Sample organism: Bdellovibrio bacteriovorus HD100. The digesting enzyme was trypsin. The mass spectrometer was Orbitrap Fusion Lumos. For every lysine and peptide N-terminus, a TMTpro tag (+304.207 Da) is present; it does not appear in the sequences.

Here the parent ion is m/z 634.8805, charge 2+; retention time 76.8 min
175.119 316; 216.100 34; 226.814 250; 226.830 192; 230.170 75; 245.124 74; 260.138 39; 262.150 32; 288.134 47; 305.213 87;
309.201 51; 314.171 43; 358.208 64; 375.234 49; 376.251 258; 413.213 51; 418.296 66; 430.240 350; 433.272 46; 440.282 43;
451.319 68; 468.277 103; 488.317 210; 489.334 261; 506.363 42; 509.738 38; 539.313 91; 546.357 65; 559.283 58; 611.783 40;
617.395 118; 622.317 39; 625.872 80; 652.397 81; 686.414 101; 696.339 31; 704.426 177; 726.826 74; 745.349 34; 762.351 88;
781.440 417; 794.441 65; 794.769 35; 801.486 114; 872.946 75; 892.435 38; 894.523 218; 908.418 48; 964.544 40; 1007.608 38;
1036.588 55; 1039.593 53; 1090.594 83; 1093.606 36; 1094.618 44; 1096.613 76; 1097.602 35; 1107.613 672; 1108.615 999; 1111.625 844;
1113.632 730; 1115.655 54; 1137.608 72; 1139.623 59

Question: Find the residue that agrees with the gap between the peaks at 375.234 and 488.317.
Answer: For a gap of 113.083, the match is leucine or isoleucine (L/I), with residue mass 113.084.

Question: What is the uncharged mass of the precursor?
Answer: 1267.746 Da, which is the difference m/z − 1.00728 multiplied by 2.

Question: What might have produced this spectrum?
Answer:
  YALEILSR | high

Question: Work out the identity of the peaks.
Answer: 175.119: y1 | 245.124: y2-NH3 | 262.150: y2 | 305.213: tag ion | 314.171: int. ALE | 358.208: y3-NH3 | 375.234: y3 | 440.282: a1 | 468.277: b1 | 488.317: y4 | 539.313: b2 | 625.872: precursor-H2O^2 | 652.397: b3 | 781.440: b4 | 801.486: y7 | 894.523: b5 | 1007.608: b6

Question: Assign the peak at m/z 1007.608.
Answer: What appears at m/z 1007.608 is b6, namely the first 6 residues (YALEIL), charge 1+.

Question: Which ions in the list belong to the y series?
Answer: y1, y2, y3, y4 and y7.

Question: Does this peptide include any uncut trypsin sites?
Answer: Missed cleavages: none.